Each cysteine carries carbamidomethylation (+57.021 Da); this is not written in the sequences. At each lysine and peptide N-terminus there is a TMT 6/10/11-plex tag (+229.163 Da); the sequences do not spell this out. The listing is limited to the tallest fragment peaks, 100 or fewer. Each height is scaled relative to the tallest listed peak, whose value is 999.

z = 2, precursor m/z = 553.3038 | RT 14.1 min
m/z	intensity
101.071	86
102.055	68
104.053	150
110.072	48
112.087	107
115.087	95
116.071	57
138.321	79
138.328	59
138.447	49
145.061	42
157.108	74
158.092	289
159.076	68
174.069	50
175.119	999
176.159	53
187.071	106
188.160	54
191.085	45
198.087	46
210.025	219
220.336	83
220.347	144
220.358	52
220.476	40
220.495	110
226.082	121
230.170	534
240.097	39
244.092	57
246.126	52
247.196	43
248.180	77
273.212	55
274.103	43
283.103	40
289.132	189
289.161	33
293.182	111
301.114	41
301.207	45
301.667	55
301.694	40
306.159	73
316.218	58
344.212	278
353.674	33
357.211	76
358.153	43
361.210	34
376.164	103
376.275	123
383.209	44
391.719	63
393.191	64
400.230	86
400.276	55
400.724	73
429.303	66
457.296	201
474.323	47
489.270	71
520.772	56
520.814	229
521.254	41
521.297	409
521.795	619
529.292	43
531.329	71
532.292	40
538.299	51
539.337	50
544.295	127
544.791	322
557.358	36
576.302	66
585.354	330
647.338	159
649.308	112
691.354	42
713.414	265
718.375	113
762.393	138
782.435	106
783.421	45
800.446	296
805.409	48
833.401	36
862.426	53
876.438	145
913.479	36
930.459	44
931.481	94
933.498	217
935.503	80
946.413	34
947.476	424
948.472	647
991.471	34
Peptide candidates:
- NLQQSMR [confident]
Modified residues: only the fixed ones
Calculated monoisotopic mass: 1104.5913 Da
Error: +1.6 ppm
Bonds covered: 6 of 6
Measured neutral mass: 1104.593 Da
Peak labels:
ion	m/z
Q immonium	101.07
M immonium	104.05
R-NH3 immonium	112.09
y1-H2O	157.11
y1-NH3	158.09
y1	175.12
intact tag	230.17
y2-NH3	289.13
y2	306.16
a1	316.22
b1	344.21
y3-NH3	376.16
y3	393.19
a2	429.30
b2	457.30
y4	521.25
parent-H2O++	544.30
parent-NH3++	544.79
a3	557.36
b3	585.35
y5	649.31
b4	713.41
y6	762.39
b5-H2O	782.44
b5-NH3	783.42
b5	800.45
b6-H2O	913.48
b6	931.48

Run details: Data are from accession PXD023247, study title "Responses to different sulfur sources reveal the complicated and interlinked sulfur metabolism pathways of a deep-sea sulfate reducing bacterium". Organism(s): Oceanidesulfovibrio marinus. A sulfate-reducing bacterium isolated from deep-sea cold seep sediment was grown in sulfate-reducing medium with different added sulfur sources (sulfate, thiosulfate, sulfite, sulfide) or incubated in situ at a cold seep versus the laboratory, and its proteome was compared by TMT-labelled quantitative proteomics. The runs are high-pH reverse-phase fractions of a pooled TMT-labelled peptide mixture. Conditions of this sample: run type: fraction series; strain: CS1; material: cells. Protein digestion was performed with trypsin. Data were collected with HCD fragmentation on Q Exactive Plus.